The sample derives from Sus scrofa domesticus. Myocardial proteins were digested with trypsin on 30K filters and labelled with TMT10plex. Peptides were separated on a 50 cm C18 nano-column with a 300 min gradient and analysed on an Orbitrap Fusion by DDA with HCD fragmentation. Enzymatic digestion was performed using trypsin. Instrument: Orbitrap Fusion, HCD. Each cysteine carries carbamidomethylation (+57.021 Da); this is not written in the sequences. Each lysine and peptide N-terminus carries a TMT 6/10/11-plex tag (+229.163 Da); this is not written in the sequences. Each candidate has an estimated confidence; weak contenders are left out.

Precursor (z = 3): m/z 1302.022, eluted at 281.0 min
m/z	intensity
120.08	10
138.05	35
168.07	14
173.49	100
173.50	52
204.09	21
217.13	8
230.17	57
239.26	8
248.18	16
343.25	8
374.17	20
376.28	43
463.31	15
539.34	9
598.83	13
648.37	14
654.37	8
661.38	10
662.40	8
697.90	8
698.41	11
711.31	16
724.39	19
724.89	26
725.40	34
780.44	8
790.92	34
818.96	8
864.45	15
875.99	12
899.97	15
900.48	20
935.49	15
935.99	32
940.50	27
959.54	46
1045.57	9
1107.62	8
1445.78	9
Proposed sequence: SAIRDNNPVVVLENELM(+15.99)YGVPFELPAEAQSK
Posterior probability: 90%
Other candidates: none
Formula: C168[13C]8H281N41[15N]2O54S; Theoretical neutral mass: 3903.0494 Da; Explained intensity: 36%; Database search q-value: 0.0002; From protein: Pyruvate dehydrogenase E1 component subunit beta (PDHB, A0A8D1B2N4); Species: Sus scrofa; Observed mass: 3903.044 Da; Residues whose order the peaks leave open: S1-V9, L12-E13, L16-V20, P21-L24, P25-E27, A28-Q29
Annotated peaks:
* 120.08 = F immonium
* 230.17 = cleaved tag
* 374.17 = internal-PFE
* 376.28 = y1
* 463.31 = y2
* 598.83 = b9 2+
* 648.37 = b10 2+
* 662.40 = y4
* 697.90 = b11 2+
* 698.41 = b11 2+ isotope
* 818.96 = b13 2+
* 875.99 = b14 2+
* 940.50 = b15 2+
* 959.54 = y7
* 1445.78 = y11